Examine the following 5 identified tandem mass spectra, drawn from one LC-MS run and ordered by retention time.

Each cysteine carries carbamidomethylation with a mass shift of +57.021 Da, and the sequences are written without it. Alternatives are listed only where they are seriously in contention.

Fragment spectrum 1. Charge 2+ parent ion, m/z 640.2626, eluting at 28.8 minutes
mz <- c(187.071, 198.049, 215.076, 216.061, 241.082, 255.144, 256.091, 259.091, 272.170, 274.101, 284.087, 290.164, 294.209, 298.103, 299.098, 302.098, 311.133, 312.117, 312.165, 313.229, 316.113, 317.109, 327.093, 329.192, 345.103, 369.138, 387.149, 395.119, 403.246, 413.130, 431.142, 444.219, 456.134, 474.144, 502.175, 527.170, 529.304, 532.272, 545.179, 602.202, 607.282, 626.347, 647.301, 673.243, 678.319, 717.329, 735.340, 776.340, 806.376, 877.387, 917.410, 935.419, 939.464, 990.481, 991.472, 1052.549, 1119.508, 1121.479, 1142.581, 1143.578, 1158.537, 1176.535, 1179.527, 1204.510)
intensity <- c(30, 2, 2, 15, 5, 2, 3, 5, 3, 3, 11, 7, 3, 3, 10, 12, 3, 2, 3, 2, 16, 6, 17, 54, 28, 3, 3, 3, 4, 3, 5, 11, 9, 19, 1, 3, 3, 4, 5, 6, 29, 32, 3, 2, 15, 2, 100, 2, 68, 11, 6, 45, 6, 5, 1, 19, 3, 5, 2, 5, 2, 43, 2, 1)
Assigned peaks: y2 +PR 272.170, y3 +G 329.192, y4 +D 444.219, y5 +Y 607.282, y6 +A 678.319, y7 +G 735.340, y8 +A 806.376, y9 +E 935.419, y11 +GE 1121.479, b2 +(+43.01)-DG 216.061, b3 +E 345.103, b4 +E 474.144, b5 +A 545.179, b6 +G 602.202, b7 +A 673.243, y2-NH3 255.144, y3-NH3 312.165, y7-H2O 717.329, y9-H2O 917.410, b2-H2O 198.049, b3-H2O 327.093, b4-H2O 456.134, b5-H2O 527.170, a3 317.109, internal GE 187.071, internal EE-H2O 241.082, internal EE 259.091, internal GEE-H2O 298.103, internal GEE 316.113, internal GEEA 387.149
Best hit: (+43.01)-DGEEAGAYDGPR
Estimated probability: 99%
Other candidates: nothing close
Precursor error: -0.5 ppm
Species: Homo sapiens
Neutral mass: 1278.511 Da

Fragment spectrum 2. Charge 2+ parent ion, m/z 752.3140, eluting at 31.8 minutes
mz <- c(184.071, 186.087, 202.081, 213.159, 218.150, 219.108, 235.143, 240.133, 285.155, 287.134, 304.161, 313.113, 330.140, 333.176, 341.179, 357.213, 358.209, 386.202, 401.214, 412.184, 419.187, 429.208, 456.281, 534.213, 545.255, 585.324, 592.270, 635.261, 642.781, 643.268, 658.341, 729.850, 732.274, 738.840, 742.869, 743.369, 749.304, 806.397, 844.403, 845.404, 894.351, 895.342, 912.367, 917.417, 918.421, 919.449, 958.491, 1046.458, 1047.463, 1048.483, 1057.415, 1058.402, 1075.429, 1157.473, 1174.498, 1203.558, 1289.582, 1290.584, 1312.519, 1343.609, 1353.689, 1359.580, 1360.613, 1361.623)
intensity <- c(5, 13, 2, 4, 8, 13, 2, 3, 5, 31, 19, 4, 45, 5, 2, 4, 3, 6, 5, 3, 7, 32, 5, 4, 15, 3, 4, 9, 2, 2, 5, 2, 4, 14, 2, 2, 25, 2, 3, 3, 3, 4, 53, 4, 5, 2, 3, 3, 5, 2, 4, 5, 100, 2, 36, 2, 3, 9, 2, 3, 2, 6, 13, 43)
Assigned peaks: y2 +ER 304.161, y3 +D 419.187, y4 +D 534.213, y5 +T 635.261, y6 +N 749.304, y7 +Y 912.367, y8 +Y 1075.429, y9 +V 1174.498, y11 +GQ 1359.580, b2 +(+43.01)-TG 202.081, b3 +Q 330.140, b4 +V 429.208, b5 +Y 592.270, y2-NH3 287.134, y6-NH3 732.274, y7-H2O 894.351, y7-NH3 895.342, y8-H2O 1057.415, y8-NH3 1058.402, y9-NH3 1157.473, y10-H2O++ 642.781, y10-NH3++ 643.268, b2-H2O 184.071, b3-NH3 313.113, b4-NH3 412.184, a4 401.214, internal GQ 186.087, internal GQV 285.155
Best hit: (+43.01)-TGQVYYNTDDER
Estimated probability: 90%
Other candidates: nothing close
Precursor error: -9.3 ppm
Species: Homo sapiens
Neutral mass: 1502.613 Da

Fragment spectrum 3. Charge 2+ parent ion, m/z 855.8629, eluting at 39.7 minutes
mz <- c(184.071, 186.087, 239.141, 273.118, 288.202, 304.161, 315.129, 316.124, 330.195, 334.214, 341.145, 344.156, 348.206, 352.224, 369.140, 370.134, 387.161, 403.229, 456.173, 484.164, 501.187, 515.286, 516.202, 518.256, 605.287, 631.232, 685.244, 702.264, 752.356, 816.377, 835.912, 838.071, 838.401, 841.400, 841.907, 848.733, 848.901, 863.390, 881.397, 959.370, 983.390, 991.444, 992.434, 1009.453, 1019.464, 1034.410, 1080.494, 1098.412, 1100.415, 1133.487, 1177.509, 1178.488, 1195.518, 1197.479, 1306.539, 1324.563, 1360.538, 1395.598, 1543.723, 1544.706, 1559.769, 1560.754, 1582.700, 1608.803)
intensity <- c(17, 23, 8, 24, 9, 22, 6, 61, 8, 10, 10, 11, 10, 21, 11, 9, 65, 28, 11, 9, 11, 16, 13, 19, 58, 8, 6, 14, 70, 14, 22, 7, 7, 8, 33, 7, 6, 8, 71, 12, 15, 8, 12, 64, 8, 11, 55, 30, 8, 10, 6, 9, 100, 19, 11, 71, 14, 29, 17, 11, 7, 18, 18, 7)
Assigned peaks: y2 +ER 304.161, y3 +V 403.229, y4 +D 518.256, y5 +S 605.287, y6 +F 752.356, y7 +E 881.397, y8 +Q 1009.453, y9 +A 1080.494, y10 +D 1195.518, y11 +E 1324.563, y12 +A 1395.598, b3 +(+43.01)-SAN 316.124, b4 +A 387.161, b5 +E 516.202, b6 +D 631.232, b7 +A 702.264, b9 +QE 959.370, y7-H2O 863.390, y8-H2O 991.444, y8-NH3 992.434, y10-H2O 1177.509, y10-NH3 1178.488, b2-H2O 184.071, b4-NH3 370.134, b7-NH3 685.244, internal AN 186.087, internal NAE 315.129
Best hit: (+43.01)-SANAEDAQEFSDVER
Estimated probability: 99%
Other candidates: nothing close
Precursor error: -1.0 ppm
Species: Homo sapiens
Neutral mass: 1709.711 Da

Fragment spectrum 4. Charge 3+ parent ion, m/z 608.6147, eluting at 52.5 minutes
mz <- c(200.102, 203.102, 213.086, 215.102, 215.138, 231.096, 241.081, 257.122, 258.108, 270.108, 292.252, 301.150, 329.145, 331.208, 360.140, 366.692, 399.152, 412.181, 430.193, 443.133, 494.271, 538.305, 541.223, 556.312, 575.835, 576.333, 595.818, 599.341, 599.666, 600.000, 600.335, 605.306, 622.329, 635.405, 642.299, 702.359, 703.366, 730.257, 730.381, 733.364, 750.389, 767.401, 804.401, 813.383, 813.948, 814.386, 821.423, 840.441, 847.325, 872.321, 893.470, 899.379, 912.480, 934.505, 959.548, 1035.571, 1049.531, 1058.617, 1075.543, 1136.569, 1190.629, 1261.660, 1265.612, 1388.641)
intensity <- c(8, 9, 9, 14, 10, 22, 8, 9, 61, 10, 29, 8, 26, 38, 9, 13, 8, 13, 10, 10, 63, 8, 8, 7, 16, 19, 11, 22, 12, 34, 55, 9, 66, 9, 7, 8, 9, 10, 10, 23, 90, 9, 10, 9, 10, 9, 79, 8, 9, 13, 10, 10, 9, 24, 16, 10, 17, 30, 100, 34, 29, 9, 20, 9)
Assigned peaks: y3 +GVR 331.208, y4 +Y 494.271, y5 +Q 622.329, y6 +Q 750.389, y7 +A 821.423, y8 +L 934.505, y9 +D 1049.531, y10 +S 1136.569, y11 +E 1265.612, b2 +(+43.01)-VD 258.108, b3 +A 329.145, b4 +T 430.193, y5-NH3 605.306, y6-NH3 733.364, y7-NH3 804.401, b4-H2O 412.181, b5-H2O 541.223, b8-H2O 872.321, a3 301.150, internal AQ 200.102, internal TE-CO 203.102, internal TE-H2O 213.086, internal TE 231.096, internal QQ 257.122, internal TEE 360.140
Best hit: (+43.01)-VDATEESDLAQQYGVR
Estimated probability: 99%
Other candidates: nothing close
Precursor error: -6.1 ppm
Species: Homo sapiens
Neutral mass: 1822.822 Da

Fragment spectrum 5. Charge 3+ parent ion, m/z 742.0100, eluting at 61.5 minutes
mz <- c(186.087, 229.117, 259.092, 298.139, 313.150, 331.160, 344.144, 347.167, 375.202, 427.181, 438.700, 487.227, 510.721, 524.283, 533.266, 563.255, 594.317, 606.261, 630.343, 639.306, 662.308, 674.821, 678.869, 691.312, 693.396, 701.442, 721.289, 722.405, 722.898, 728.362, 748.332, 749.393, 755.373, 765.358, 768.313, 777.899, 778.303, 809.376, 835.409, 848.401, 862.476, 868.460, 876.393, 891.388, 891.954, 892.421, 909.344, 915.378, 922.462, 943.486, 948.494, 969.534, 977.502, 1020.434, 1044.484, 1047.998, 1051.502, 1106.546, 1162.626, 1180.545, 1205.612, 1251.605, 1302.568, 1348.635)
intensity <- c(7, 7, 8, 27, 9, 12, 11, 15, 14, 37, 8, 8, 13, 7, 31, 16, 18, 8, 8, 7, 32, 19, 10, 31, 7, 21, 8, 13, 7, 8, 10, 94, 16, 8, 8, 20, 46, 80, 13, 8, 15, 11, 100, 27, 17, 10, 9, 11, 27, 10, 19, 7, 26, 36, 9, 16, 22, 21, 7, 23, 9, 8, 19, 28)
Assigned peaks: y3 +GDR 347.167, y5 +SV 533.266, y6 +E 662.308, y7 +F 809.376, y8 +I 922.462, y9 +E 1051.502, y10 +E 1180.545, y12 +PA 1348.635, y12++ 674.821, b5 563.255, b6 +Q 691.312, b7 +G 748.332, b8 +Q 876.393, b8++ 438.700, b9++ +P 487.227, b10 +A 1044.484, b12 +EE 1302.568, a8 848.401, internal QG 186.087, internal DL 229.117, internal EE 259.092, internal PAE 298.139, internal PAEE 427.181, internal PDLQGQ 639.306
Best hit: (+43.01)-GHPDLQGQPAEEIFESVGDR
Estimated probability: 99%
Other candidates: nothing close
Precursor error: -5.0 ppm
Species: Homo sapiens
Neutral mass: 2223.008 Da

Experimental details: The analysed material came from Homo sapiens. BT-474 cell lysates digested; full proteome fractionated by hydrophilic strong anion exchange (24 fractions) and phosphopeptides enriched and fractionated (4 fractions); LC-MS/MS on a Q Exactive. Conditions of this sample: strain: BT-474; material: cultured breast cancer cells; extract: full proteome, hydrophilic strong anion exchange fractionation; fraction: 20. Peptides were produced with trypsin as the protease. Fragmented by HCD.